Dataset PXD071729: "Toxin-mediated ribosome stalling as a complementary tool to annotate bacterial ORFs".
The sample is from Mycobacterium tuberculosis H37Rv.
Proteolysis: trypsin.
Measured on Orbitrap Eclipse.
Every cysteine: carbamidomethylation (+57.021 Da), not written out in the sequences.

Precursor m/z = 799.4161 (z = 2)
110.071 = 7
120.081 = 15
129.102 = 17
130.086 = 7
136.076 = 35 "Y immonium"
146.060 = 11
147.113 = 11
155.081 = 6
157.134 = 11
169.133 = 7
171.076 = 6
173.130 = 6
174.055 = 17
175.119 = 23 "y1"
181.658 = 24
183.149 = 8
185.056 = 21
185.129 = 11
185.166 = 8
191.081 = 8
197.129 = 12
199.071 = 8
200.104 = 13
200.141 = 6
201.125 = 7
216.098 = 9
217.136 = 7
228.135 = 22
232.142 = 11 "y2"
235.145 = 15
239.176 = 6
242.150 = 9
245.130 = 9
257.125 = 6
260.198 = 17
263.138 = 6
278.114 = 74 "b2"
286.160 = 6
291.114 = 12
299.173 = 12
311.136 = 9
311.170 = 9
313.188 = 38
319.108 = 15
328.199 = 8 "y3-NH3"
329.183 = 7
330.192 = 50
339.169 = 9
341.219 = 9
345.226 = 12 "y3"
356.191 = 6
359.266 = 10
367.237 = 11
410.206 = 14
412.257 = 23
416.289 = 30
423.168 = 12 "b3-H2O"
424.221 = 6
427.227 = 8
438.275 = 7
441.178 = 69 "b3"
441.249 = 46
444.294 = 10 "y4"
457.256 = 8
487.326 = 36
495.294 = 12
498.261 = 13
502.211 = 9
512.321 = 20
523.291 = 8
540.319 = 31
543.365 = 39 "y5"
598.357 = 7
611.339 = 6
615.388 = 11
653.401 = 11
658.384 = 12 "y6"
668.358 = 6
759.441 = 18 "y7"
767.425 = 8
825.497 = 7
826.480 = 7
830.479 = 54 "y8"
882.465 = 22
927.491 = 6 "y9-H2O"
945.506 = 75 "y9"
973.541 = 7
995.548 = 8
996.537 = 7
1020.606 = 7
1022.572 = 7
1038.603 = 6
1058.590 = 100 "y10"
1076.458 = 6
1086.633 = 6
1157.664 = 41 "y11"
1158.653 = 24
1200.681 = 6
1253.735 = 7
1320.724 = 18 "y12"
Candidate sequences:
  SW[Trp->Kynurenin]YVIDATDVVLGR - probable
PTMs: oxidation to kynurenine on W2
Precursor mass error: +1.8 ppm
Share of listed intensity explained: 38%
Bond coverage: 12 of 13
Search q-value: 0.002
Precursor neutral mass: 1596.818 Da